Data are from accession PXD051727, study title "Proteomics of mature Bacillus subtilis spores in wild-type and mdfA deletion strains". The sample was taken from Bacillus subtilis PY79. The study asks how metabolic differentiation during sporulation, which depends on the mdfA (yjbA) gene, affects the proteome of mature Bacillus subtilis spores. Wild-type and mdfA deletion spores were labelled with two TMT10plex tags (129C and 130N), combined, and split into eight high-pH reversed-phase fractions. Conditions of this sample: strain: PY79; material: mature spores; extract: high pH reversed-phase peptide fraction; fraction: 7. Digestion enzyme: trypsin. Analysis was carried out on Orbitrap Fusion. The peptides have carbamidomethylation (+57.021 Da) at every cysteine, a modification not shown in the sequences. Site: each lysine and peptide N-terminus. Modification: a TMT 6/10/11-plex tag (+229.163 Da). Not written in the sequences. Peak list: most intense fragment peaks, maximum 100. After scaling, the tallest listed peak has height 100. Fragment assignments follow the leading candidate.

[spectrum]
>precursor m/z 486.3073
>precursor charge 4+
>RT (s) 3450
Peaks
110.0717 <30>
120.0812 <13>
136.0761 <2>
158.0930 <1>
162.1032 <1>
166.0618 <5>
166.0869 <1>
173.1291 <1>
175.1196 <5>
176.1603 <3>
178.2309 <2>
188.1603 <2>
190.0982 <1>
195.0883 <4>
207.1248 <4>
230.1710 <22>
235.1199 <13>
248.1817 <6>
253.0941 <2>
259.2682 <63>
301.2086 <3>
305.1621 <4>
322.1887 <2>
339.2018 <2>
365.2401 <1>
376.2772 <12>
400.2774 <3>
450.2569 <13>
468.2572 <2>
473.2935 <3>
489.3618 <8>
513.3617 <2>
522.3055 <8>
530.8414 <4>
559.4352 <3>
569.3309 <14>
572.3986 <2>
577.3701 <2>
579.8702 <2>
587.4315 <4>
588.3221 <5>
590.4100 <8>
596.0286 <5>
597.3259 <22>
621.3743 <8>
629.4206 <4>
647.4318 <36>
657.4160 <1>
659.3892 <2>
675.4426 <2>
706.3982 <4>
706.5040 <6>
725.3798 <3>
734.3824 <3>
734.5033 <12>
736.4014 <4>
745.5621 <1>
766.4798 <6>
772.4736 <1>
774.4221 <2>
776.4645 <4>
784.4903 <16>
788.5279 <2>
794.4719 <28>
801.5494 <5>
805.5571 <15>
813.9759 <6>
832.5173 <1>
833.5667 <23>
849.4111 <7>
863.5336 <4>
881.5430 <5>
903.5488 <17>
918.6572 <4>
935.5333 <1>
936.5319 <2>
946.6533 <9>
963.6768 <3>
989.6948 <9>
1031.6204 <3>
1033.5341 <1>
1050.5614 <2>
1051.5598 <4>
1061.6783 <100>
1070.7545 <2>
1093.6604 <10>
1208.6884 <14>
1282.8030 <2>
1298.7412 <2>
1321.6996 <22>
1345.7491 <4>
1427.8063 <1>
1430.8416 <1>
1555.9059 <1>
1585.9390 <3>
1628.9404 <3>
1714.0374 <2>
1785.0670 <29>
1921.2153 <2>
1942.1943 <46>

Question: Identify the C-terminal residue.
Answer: Lysine (K).

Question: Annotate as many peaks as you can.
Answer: 110.0717 is immonium H, 120.0812 is immonium F, 230.1710 is tag ion, 376.2772 is y1, 489.3618 is y2, 559.4352 is a1, 572.3986 is y3-H2O, 579.8702 is b6²⁺, 587.4315 is b1, 590.4100 is y3, 629.4206 is y4-H2O, 647.4318 is y4, 706.5040 is a2, 734.5033 is b2, 766.4798 is y5-H2O, 784.4903 is y5, 833.5667 is b3, 863.5336 is y6-H2O, 881.5430 is y6, 918.6572 is a4, 946.6533 is b4, 1061.6783 is b5

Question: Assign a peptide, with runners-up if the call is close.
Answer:
  KFVIDPHGTLK (99%)

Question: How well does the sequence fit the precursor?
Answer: Expected m/z 486.3078; deviation -1.0 ppm.

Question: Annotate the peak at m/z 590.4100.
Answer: m/z 590.4100 is labelled y3, which refers to the last 3 residues (TLK), charge 1+.

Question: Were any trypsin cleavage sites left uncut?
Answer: Yes, 1: after K1.